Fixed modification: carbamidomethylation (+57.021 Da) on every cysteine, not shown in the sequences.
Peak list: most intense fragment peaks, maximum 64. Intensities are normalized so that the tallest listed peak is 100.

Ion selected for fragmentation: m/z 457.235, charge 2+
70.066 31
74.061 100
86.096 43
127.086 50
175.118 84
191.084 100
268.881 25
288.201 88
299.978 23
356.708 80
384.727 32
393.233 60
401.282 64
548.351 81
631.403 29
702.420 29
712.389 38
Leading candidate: M(+15.99)AM(+15.99)FLLR
Posterior probability: 99%
PTMs: oxidation on M1 and oxidation on M3 | Chemical formula: C40H68N10O10S2 | Calculated monoisotopic mass: 912.4561 Da | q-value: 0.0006 | Observed mass: 912.455 Da
Interpreted peaks: 86.096 imm(L/I); 175.118 y1+; 191.084 a2+; 288.201 y2+; 401.282 y3+; 548.351 y4+

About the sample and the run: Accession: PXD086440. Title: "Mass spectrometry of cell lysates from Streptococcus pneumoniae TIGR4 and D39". Species listed for the study: Streptococcus pneumoniae TIGR4 and Streptococcus pneumoniae D39. Peptides were produced with trypsin as the protease. Instrument: Q Exactive HF.